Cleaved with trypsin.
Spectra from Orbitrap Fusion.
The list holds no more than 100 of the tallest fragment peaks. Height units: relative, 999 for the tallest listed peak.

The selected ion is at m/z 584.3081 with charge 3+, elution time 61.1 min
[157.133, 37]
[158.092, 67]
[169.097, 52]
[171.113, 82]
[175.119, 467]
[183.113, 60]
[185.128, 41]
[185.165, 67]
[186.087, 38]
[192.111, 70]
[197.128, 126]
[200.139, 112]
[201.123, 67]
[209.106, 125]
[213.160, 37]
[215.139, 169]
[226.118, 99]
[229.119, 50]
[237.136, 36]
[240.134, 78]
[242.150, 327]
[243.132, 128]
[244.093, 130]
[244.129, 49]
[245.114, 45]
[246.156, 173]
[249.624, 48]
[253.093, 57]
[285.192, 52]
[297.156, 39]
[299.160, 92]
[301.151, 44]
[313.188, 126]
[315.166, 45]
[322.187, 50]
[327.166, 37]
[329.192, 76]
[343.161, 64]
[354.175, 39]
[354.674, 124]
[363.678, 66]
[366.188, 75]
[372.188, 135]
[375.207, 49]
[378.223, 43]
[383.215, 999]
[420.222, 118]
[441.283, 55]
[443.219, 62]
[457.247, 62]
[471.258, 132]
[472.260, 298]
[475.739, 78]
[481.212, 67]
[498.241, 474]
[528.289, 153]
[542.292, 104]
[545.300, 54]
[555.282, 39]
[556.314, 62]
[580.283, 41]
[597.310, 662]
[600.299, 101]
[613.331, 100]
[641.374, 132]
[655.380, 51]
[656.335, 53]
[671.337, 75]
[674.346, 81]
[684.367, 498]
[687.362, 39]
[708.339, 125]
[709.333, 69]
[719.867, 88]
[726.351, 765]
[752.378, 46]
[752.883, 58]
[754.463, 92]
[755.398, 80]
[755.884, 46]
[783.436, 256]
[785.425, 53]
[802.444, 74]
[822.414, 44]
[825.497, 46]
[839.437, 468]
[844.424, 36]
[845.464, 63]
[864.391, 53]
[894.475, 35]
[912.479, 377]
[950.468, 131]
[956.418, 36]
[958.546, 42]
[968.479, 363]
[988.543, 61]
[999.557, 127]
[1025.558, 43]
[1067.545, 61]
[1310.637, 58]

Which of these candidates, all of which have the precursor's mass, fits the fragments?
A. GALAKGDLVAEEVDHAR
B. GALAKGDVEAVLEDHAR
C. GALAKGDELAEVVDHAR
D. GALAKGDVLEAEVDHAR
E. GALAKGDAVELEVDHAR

E

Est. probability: 99%
Fragment assignments:
internal AL-CO	157.13
y1-NH3	158.09
internal AV	171.11
y1	175.12
internal AL	185.13
y3++	192.11
internal AK	200.14
internal VE-CO	201.12
internal EL-CO	215.14
internal VE	229.12
b3	242.15
internal EL	243.13
internal GDA	244.09
y2	246.16
y4++	249.62
internal DH	253.09
a4	285.19
y5++	299.16
internal KGD	301.15
b4	313.19
internal GDAV	343.16
y6-H2O++	354.67
y6++	363.68
y3-NH3	366.19
internal AKGD	372.19
y3	383.22
y7++	420.22
b5	441.28
y8-H2O++	475.74
y4-NH3	481.21
y4	498.24
y5-NH3	580.28
y5	597.31
b7	613.33
b8	684.37
y6-H2O	708.34
y6-NH3	709.33
y13++	719.87
y6	726.35
b9	783.44
y7-NH3	822.41
y7	839.44
b10-H2O	894.48
b10	912.48
y8-H2O	950.47
y8	968.48
b11	1025.56
y9	1067.55
y12	1310.64